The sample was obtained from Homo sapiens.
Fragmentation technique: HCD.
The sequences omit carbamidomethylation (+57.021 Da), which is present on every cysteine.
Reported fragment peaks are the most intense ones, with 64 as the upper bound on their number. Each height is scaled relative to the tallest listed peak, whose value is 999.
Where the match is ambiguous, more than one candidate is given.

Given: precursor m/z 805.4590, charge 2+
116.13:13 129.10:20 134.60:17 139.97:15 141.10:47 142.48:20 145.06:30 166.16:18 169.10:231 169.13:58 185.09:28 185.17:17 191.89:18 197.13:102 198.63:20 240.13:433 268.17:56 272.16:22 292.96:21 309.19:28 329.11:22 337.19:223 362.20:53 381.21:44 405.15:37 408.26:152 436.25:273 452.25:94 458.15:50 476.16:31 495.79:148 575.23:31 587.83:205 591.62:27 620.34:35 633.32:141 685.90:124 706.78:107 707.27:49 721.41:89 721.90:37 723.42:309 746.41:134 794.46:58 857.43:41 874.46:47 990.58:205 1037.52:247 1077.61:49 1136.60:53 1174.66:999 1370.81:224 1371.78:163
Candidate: PAAPVPSPVAPAPVPSR
Certainty: almost certain, 99%
Modified residues: none | Error: +2.9 ppm | Intensity explained: 70% | Organism: Homo sapiens | Observed mass: 1608.903 Da
Peak annotations: 723.42 [y_7], 794.46 [y_8], 990.58 [y_10], 495.79 [y_10²⁺], 1077.61 [y_11], 1174.66 [y_12], 587.83 [y_12²⁺], 685.90 [y_14²⁺], 721.41 [y_15²⁺], 169.10 [b_2], 240.13 [b_3], 337.19 [b_4], 436.25 [b_5], 620.34 [b_7], 141.10 [a_2], 309.19 [a_4], 408.26 [a_5], 169.13 [int. PV-CO], 185.09 [int. PS], 197.13 [int. PV], 268.17 [int. APV], 381.21 [int. PVPS], 452.25 [int. PSPVA]